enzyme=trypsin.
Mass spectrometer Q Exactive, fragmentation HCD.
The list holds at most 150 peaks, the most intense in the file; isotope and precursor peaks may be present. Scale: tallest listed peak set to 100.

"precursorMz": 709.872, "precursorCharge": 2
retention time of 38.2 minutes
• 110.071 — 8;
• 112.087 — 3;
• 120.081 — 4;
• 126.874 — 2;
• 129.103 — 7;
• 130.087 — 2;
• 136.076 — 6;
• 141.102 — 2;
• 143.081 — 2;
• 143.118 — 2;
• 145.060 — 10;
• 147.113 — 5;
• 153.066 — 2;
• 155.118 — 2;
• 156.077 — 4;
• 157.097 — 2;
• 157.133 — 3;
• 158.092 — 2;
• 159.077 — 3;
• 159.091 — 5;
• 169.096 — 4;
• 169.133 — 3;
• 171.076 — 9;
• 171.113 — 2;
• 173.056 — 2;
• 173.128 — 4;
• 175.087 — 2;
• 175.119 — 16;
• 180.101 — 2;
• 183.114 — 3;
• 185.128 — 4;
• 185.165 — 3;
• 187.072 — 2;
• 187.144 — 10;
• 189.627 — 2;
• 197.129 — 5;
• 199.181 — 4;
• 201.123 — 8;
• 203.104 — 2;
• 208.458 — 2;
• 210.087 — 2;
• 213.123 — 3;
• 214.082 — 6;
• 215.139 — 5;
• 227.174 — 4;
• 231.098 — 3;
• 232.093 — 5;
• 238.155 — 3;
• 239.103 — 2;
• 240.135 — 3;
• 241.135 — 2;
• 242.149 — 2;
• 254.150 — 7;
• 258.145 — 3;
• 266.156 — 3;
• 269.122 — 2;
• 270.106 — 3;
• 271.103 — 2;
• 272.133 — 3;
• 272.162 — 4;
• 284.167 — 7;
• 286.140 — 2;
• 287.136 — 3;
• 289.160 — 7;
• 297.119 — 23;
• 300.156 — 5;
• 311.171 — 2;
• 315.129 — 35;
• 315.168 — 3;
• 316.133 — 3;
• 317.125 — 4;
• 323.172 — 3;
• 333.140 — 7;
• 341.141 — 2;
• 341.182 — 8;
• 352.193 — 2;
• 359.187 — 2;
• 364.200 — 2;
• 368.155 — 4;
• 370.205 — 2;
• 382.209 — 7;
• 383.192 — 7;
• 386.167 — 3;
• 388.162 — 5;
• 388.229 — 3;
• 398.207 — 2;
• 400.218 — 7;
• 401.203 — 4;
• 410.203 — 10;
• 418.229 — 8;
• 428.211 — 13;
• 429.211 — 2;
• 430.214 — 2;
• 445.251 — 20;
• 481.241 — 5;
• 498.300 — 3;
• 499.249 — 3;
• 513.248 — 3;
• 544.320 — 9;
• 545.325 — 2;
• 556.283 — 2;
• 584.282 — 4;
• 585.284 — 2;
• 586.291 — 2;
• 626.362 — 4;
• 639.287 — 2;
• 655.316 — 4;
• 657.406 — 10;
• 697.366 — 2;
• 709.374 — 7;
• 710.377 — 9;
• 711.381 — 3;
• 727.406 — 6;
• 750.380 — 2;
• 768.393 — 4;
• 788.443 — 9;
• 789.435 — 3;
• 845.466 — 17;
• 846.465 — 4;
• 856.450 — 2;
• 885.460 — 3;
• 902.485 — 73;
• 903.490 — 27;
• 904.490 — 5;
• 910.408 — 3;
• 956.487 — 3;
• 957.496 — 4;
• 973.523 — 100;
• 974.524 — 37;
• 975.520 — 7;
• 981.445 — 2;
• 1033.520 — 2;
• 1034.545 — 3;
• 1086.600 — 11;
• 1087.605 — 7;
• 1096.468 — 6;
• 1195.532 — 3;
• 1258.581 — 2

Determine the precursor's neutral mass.
1417.729 Da, obtained as 2 × (m/z − 1.00728).

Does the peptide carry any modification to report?
None to report.

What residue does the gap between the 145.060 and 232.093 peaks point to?
Here the gap is 87.033, a match for serine (S) with its residue mass of 87.032.

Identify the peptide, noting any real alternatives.
SGSTIAGGMLVGVNR
Estimated probability: 0.99

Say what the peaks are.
{"112.087": "Imm-R-NH3", "129.103": "int. VG-CO", "145.060": "b2", "157.097": "int. VG", "157.133": "int. IA-CO", "158.092": "y1-NH3", "175.119": "y1", "185.128": "int. IA", "187.144": "int. TI-CO", "197.129": "int. TI-H2O", "214.082": "b3-H2O", "215.139": "int. TI", "232.093": "b3", "242.149": "int. IAG", "272.133": "y2-NH3", "289.160": "y2", "315.129": "b4-H2O", "316.133": "b4-H2O M+1", "317.125": "int. AGGM", "333.140": "b4", "370.205": "int. VGVN", "388.229": "y3", "428.211": "b5-H2O", "429.211": "b5-H2O M+1", "445.251": "y4", "499.249": "b6-H2O", "544.320": "y5", "545.325": "y5 M+1", "657.406": "y6", "788.443": "y7", "845.466": "y8", "846.465": "y8 M+1", "885.460": "y9-NH3", "902.485": "y9", "903.490": "y9 M+1", "904.490": "y9 M+2", "956.487": "b11-H2O", "973.523": "y10", "974.524": "y10 M+1", "975.520": "y10 M+2", "1086.600": "y11", "1087.605": "y11 M+1"}

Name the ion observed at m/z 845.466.
m/z 845.466 represents y8, namely the last 8 residues (GMLVGVNR), charge 1+.

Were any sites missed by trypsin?
It has none.

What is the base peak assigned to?
What appears at m/z 973.523 is y10, namely the last 10 residues (AGGMLVGVNR), charge 1+.

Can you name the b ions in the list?
b2, b3 and b4.